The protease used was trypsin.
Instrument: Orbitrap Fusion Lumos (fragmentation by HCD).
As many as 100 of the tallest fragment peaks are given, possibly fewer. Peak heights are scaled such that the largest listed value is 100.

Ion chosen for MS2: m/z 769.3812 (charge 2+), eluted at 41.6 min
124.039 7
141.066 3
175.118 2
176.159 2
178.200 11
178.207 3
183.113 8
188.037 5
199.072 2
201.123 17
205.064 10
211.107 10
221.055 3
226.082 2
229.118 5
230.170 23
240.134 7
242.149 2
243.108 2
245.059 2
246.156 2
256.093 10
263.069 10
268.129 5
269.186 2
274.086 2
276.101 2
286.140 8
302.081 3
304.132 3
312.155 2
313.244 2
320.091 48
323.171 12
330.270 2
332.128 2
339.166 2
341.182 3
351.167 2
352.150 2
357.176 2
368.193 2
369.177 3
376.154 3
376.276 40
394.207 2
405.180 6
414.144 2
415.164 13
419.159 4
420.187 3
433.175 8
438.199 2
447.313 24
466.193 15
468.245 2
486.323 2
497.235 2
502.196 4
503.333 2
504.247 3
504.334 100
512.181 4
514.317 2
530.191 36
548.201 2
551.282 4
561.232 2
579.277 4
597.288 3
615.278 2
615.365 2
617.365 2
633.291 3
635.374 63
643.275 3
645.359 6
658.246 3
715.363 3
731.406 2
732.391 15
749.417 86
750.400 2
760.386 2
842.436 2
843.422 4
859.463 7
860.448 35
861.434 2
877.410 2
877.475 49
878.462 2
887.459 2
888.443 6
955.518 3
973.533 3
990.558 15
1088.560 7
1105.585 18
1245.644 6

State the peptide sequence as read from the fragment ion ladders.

Taking the precursor at m/z 769.3812 with its charge of 2+, we get a neutral mass of 1536.748 Da.

Reading from the C-terminal end, the y series starts at water plus a proton (19.018):
y1 376.276: +357.258 = K(+229.16)
y2 447.313: +71.037 = A
y3 504.334: +57.021 = G
y4 635.374: +131.040 = M
y5 749.417: +114.043 = N
y6 877.475: +128.058 = Q
y7 990.558: +113.083 = L/I
y8 1105.585: +115.027 = D
From the end of the y ladder to the whole peptide (MH+): 432.17 = residues left unassigned

Reading the b ions from the N-terminus, with a proton (1.007) as the start:
b2 229.118: +228.111 = possibly D + L/I, or E + V, or M + P (order not shown)
b3 286.140: +57.022 = G
b4 433.175: +147.035 = M(+15.99)
b5 548.201: +115.026 = D

Sequence with mass gaps: {228.111}GM(ox)DLQNMGAK(tmt). L = Leu or Ile.

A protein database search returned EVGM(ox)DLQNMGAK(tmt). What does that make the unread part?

228.111 Da is EV, whose residues add up to 228.111.
Its calculated mass is 1536.748 Da, and the precursor gives 1536.748.

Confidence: 99%
Ion assignments:
| m/z | ion |
|---|---|
| 504.334 | y3 |
| 749.417 | y5 |
| 635.374 | y4 |
| 877.475 | y6 |
| 320.091 | int GM(ox)D |
| 376.276 | y1 |
| 530.191 | b5-H2O |
| 860.448 | y6-NH3 |
| 447.313 | y2 |
| 230.170 | whole tag |
| 1105.585 | y8 |
| 201.123 | a2 |
| 990.558 | y7 |
| 732.391 | y5-NH3 |
| 415.164 | b4-H2O |
| 205.064 | int GM(ox) |
| 211.107 | b2-H2O |
| 263.069 | int M(ox)D |
| 286.140 | b3 |
| 433.175 | b4 |
| 1088.560 | y8-NH3 |
| 1245.644 | y10-CH4SO |
| 405.180 | a4 |
| 268.129 | b3-H2O |
| 229.118 | b2 |
| 419.159 | int VGM(ox)D |
| 643.275 | b6-H2O |
| 597.288 | b6-CH4SO |
| 376.154 | int M(ox)DL |
| 973.533 | y7-NH3 |
| 304.132 | int VGM(ox) |
| 369.177 | b4-CH4SO |
| 242.149 | int LQ |
| 357.176 | int DLQ |
| 617.365 | y4-H2O |
| 486.323 | y3-H2O |
| 243.108 | int QN |
| 548.201 | b5 |